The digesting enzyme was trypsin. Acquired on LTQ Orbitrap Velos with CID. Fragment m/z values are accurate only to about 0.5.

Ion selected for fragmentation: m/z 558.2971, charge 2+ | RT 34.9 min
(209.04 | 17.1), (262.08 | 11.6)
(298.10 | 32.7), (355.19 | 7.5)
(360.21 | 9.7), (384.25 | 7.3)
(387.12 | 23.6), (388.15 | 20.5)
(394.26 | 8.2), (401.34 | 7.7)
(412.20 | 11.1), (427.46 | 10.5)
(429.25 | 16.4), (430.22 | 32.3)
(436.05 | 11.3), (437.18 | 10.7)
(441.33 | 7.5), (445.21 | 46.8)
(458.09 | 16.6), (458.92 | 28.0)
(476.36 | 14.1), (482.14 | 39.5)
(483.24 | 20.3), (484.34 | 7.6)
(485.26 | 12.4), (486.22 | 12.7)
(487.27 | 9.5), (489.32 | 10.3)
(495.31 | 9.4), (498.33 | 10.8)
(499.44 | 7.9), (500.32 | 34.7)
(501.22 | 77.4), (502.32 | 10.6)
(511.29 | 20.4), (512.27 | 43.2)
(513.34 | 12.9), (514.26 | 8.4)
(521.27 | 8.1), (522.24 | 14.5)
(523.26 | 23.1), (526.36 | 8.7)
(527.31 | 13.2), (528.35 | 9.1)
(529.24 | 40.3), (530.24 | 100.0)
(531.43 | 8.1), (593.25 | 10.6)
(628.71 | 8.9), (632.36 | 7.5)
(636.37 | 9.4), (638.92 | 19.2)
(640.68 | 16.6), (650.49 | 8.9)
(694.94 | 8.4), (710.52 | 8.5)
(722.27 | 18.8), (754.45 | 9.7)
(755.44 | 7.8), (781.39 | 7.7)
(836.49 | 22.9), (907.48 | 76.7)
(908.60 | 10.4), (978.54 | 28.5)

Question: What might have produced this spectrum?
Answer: HAASLLGMSTK [0.99]

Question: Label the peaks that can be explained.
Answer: 907.48 [y9], 978.54 [y10], 523.26 [y5], 836.49 [y8], 209.04 [b2], 262.08 [b3-H2O or y5^2+], 593.25 [b6], 908.60 [y9 iso1], 636.37 [y6], 650.49 [b7], 781.39 [b8], 632.36 [b7-H2O]

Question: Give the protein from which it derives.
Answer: Vacuolar protein sorting-associated protein 17 (VPS17, P32913), residues 541 to 551.

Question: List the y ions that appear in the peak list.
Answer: y5, y6, y8, y9 and y10.